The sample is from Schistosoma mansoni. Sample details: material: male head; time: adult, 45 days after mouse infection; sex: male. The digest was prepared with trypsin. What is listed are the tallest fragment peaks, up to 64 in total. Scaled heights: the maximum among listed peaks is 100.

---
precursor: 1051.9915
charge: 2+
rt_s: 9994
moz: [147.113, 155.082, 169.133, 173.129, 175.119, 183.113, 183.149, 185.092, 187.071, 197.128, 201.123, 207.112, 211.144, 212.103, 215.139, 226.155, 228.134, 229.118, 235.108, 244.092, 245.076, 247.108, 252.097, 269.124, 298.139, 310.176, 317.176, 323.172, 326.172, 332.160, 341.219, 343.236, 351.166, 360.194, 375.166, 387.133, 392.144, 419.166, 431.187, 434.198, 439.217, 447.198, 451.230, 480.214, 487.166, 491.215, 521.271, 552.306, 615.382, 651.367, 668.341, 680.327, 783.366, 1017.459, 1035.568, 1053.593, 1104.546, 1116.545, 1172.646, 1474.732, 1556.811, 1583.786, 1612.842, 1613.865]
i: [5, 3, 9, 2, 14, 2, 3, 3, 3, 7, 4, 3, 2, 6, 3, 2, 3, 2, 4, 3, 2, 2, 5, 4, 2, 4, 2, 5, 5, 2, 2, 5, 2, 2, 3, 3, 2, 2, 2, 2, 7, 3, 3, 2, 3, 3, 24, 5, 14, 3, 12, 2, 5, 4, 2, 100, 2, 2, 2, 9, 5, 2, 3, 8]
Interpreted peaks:
y1 +K: 147.113
y2 +Y: 310.176
y4 +PN: 521.271
y5 +F: 668.341
y6 +D: 783.366
y8 +YA: 1017.459
y9 +V: 1116.545
b3 +NGP: 269.124
b3-NH3: 252.097
b4-NH3: 351.166
b5-NH3: 480.214
Ranked matches: {"NGPVEVDFEVYADFPNYK": 0.90}
PTMs: none; Calculated mass: 2101.9633 Da; Mass error: +2.5 ppm; Share of listed intensity explained: 19%; Backbone bonds with an ion: 8 of 17; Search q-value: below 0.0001; From protein: Cathepsin B-like cysteine proteinase (cb2, Q95PM1); Residues: 259-276; Order not shown by the fragments: N1-P3, V4-E9, Y11-A12, P15-N16